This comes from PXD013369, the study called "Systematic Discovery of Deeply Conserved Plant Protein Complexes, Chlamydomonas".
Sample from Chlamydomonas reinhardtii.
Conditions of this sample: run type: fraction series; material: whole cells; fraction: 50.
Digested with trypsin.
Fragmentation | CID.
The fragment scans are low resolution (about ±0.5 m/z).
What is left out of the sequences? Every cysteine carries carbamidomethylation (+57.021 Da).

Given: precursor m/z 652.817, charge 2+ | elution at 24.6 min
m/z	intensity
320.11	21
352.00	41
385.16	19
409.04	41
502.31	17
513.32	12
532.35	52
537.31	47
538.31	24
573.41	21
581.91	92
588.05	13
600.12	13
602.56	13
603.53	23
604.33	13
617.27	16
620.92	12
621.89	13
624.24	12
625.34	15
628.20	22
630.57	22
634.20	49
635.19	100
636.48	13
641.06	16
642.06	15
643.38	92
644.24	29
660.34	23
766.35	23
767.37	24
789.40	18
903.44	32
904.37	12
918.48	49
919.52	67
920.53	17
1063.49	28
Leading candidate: AAVCNESADIVR 0.99
Mods: only the fixed ones | Elemental formula: C52H89N17O20S | Monoisotopic mass: 1303.6190 Da | Intensity explained: 32% | From protein: GST C-terminal domain-containing protein (CHLRE_14g611517v5, A0A2K3CX98) | Protein positions: 219-230 | Protein's organism: Chlamydomonas reinhardtii | Precursor neutral mass: 1303.619 Da | Residues whose order the peaks leave open: I10-R12
Fragment ions: 502.31 (y4+), 532.35 (y9++), 573.41 (y5+), 581.91 (y10++), 617.27 (y11++ or a6+), 628.20 (b6-NH3+), 660.34 (y6+), 789.40 (y7+), 903.44 (y8+), 904.37 (y8+ isotope), 918.48 (b9+), 1063.49 (y9+)